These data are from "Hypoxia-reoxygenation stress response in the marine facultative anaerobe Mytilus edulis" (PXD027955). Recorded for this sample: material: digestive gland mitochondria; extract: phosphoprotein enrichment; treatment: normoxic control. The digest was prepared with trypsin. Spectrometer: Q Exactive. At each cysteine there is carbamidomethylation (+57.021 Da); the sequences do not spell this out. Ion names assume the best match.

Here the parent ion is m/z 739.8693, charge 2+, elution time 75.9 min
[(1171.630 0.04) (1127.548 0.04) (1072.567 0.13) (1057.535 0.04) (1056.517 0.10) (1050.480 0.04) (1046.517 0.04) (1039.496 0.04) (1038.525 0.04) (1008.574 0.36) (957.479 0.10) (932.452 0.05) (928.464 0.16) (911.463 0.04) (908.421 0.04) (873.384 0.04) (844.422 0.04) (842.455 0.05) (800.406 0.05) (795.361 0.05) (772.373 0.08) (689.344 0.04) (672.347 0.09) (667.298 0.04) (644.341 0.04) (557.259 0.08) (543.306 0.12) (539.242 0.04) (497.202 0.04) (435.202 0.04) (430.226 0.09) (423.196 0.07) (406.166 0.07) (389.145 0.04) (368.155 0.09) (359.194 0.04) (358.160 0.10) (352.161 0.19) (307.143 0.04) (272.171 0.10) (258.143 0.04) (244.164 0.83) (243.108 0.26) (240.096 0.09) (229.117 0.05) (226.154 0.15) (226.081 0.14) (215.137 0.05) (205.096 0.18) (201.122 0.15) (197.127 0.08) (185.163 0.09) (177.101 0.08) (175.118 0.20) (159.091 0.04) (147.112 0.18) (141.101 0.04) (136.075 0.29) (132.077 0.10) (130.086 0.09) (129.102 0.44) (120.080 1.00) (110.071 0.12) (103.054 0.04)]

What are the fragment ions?
Imm-F at 120.08; y(1)-18 at 129.10; y(1)-17 at 130.09; y(1) at 147.11; a(2) at 177.10; b(2) at 205.10; y(2)-18 at 226.15; y(2) at 244.16; b(3) at 352.16; y(3) at 359.19; b(4) at 423.20; y(4) at 430.23; y(5) at 543.31; y(6) at 672.35; y(7) at 800.41; y(8) at 928.46; y(9)-18 at 1038.53; y(9)-17 at 1039.50; y(9) at 1056.52; y(10) at 1127.55

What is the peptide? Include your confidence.
1. FGFAQQQELADPK, firm, 99%